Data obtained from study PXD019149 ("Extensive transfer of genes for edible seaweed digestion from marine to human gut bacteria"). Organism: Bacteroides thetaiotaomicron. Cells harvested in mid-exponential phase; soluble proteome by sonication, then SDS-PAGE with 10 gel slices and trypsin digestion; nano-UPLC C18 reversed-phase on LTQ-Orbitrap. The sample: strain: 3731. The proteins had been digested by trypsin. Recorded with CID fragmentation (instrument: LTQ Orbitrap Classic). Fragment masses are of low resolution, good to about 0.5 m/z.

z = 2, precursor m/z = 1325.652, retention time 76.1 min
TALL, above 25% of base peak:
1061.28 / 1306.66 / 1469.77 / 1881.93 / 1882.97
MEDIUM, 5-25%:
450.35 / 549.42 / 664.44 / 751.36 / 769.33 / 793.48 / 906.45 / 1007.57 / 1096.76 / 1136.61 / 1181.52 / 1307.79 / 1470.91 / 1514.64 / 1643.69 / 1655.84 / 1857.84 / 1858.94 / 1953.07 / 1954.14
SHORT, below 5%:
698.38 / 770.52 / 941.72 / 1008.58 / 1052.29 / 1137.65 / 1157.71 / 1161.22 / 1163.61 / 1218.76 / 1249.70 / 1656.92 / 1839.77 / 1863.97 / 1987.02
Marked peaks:
* 450.35 = y3
* 549.42 = y4
* 664.44 = y5
* 793.48 = y6
* 906.45 = y7
* 1007.57 = y8
* 1136.61 = y9
* 1249.70 = y10
* 1306.66 = y11
* 1469.77 = y12
* 1655.84 = y14
* 1881.93 = y16
* 941.72 = y16²⁺
* 1953.07 = y17
* 1061.28 = y19²⁺
* 1096.76 = y20²⁺
* 1161.22 = y21²⁺
* 1218.76 = y22²⁺
* 698.38 = b7
* 769.33 = b8
* 1181.52 = b12
* 1514.64 = b15
* 1643.69 = b16
* 1857.84 = b18
* 1987.02 = b19
* 1863.97 = y16-H2O
* 751.36 = b8-H2O
* 1163.61 = b12-H2O
* 1839.77 = b18-H2O
* 770.52 = b8 13C
* 1008.58 = y8 13C
* 1137.65 = y9 13C
* 1307.79 = y11 13C
* 1470.91 = y12 13C
* 1656.92 = y14 13C
* 1858.94 = b18 13C
* 1882.97 = y16 13C
* 1954.14 = y17 13C
Matches: {"LTDEAPAAPESVYGLETIEDVFQR": "firm"}
PTMs: none
Calculated monoisotopic mass: 2649.2810 Da
Intensity explained: 99%
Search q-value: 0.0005
Protein match: Bacterodales T6SS protein TssB (ERS852511_03992, A0A174SYS8)
Residues: 35-58
Taxon: Bacteroides thetaiotaomicron